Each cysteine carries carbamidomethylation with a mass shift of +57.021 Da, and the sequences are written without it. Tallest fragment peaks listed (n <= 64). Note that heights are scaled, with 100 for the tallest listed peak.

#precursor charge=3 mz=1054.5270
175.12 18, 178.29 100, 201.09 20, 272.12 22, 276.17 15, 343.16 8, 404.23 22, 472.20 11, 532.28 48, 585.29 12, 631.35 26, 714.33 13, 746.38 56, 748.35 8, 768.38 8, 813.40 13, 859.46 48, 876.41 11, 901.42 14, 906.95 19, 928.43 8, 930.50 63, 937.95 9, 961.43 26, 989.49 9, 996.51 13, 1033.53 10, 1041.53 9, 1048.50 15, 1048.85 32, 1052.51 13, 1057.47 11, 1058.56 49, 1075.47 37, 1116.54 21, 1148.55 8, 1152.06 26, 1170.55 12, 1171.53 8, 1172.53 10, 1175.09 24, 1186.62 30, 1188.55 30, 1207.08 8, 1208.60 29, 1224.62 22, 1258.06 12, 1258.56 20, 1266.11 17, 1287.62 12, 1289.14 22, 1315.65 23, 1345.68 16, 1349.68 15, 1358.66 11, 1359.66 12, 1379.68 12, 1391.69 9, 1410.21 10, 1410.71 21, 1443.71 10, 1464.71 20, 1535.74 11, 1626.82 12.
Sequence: AEAAELEVDELKSQLADYQQALDVQQTR, secure
PTMs: none; Calculated mass: 3160.5524 Da; Intensity explained: 71%; Cleavages seen: 23 of 27; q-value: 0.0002; Taxon: Escherichia coli; Residues the ladder does not order: A1-E2, K12-L15
Annotation: 175.12 (y1), 201.09 (b2), 272.12 (b3), 276.17 (y2), 343.16 (b4), 404.23 (y3), 472.20 (b5), 532.28 (y4), 585.29 (b6), 631.35 (y5), 714.33 (b7), 746.38 (y6), 768.38 (y13^2+), 813.40 (b8), 859.46 (y7), 906.95 (b17^2+), 928.43 (b9), 930.50 (y8), 996.51 (y17^2+), 1041.53 (y9-NH3), 1048.85 (prec-NH3^3+), 1052.51 (b19^2+), 1057.47 (b10), 1058.56 (y9), 1116.54 (b20^2+), 1152.06 (b21^2+), 1170.55 (b11), 1175.09 (y20^2+), 1186.62 (y10), 1208.60 (b22^2+), 1224.62 (y21^2+), 1266.11 (b23^2+), 1289.14 (y22^2+), 1315.65 (b24^2+), 1345.68 (y23^2+), 1349.68 (y11), 1379.68 (b25^2+), 1410.21 (y24^2+), 1410.71 (y24^2+ iso1), 1443.71 (b26^2+), 1464.71 (y12), 1535.74 (y13), 1626.82 (b15)

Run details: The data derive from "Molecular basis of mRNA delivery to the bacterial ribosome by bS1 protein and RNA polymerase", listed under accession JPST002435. Organism: Escherichia coli. Sample conditions: fraction: peptide SEC fraction 7. Protease for the digest: trypsin. Acquisition: HCD on Orbitrap Fusion Lumos.